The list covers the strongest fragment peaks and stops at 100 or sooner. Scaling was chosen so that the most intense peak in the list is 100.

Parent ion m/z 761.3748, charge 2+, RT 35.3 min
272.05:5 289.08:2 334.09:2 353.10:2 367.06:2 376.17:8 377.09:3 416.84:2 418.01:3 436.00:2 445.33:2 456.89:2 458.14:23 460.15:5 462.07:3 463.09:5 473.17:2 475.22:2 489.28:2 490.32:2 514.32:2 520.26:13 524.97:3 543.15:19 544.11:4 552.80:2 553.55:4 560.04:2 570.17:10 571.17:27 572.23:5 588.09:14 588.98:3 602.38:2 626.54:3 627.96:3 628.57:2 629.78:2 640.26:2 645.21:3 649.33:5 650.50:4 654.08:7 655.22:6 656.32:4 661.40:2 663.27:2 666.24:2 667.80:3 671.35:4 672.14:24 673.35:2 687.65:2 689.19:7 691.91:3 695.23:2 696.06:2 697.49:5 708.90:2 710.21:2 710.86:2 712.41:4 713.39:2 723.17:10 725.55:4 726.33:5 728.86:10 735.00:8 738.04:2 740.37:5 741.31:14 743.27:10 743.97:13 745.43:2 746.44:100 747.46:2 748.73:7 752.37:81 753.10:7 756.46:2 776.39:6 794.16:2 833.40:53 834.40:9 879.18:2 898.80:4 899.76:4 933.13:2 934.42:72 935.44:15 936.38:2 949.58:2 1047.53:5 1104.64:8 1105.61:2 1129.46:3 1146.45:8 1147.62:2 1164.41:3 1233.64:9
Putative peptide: QC[+57.0215]EGITSPEGSK[+229.1629] (0.99)
PTMs: carbamidomethylation on C2 and a TMT 6/10/11-plex tag on K12 | Molecular formula: C59[13C]4H105N16[15N]O24S | Calculated monoisotopic mass: 1520.7344 Da | Precursor mass error: +0.4 ppm | Matched intensity: 67% | Bond coverage: 9 of 11 | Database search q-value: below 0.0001 | From protein: Protein phosphatase methylesterase 1 (PPME1, Q9Y570) | Position in protein: 237-248
Annotation:
- y1 +K[+229.1629], 376.17
- y3 +GS, 520.26
- y4 +E, 649.33
- y5 +P, 746.44
- y6 +S, 833.40
- y7 +T, 934.42
- y8 +I, 1047.53
- y9 +G, 1104.64
- y10 +E, 1233.64
- b2 +QC[+57.0215], 289.08
- b3 +E, 418.01
- b4 +G, 475.22
- b5 +I, 588.09
- b6 +T, 689.19
- b7 +S, 776.39
- b11, 1146.45
- y2-18, 445.33
- b2-17, 272.05
- b4-17, 458.14
- b5-18, 570.17
- b5-17, 571.17
- b6-17, 672.14
- b11-17, 1129.46
- precursor-18(2+), 752.37
- y1 isotope, 377.09
- b5-17 isotope, 572.23
- b5 isotope, 588.98
- y5 isotope, 747.46
- y6 isotope, 834.40
- y7 isotope, 935.44
- y9 isotope, 1105.61
- b11 isotope, 1147.62

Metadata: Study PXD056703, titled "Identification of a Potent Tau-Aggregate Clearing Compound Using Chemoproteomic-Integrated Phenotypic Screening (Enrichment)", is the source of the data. Material from Homo sapiens was analysed. Sample conditions: strain: SH-SY5Y; material: cell lysate; extract: streptavidin enrichment of probe-labelled proteins. Digestion was done with trypsin. Spectra were acquired by CID fragmentation; the instrument was Orbitrap Fusion Lumos. Low-resolution MS/MS; allow 0.5 m/z on fragment masses.